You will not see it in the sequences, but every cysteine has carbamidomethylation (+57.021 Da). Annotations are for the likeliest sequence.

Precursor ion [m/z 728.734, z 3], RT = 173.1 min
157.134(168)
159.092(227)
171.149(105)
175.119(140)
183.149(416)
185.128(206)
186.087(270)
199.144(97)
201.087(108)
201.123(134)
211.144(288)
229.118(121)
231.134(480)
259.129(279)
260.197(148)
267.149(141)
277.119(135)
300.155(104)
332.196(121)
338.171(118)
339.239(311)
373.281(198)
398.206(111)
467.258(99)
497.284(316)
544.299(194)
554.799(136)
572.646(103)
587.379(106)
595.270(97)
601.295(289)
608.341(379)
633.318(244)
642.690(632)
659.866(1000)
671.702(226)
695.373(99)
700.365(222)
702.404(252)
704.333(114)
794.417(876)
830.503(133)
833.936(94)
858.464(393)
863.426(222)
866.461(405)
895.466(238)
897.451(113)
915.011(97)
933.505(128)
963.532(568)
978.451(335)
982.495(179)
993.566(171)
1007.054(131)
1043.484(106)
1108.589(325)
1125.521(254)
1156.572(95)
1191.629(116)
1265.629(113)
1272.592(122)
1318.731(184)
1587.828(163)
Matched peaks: -
Best candidate: not identified
Measured neutral mass: 2183.180 Da

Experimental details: The sample: organism: Synechococcus; treatment: cyanophage infection. The digest was prepared with trypsin. Spectra were acquired by HCD fragmentation; the instrument was Q Exactive.